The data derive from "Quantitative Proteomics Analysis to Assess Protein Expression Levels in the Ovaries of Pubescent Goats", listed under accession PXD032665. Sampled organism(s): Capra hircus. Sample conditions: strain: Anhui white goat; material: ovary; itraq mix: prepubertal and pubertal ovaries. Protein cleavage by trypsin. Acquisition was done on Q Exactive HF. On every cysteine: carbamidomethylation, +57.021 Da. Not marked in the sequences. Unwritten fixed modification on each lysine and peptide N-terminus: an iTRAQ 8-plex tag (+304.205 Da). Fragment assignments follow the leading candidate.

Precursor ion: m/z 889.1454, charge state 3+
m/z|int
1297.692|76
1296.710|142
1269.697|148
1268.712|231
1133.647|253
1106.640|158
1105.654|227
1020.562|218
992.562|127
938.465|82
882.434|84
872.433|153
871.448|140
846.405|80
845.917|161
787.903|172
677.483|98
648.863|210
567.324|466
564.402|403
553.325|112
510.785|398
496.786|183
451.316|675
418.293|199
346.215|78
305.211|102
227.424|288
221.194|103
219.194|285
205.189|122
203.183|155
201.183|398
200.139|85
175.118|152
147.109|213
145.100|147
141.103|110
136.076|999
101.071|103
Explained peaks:
- y1, 451.316
- y2, 564.402
- y3, 677.483
- b1, 418.293
- b6, 1020.562
- b6 2+, 510.785
- b7, 1133.647
- b7 2+, 567.324
- b8, 1296.710
- b8 2+, 648.863
- b10 2+, 787.903
- a6, 992.562
- a7, 1105.654
- a8, 1268.712
- imm(Q), 101.071
- imm(Y), 136.076
- intact tag, 305.211
Putative peptide: LRPMSMLYYDDGQNIIK
Certainty: 99%
Formula: C105[13C]14H193N29[15N]2O33S2; Theoretical neutral mass: 2664.4229 Da; Bond coverage: 8 of 16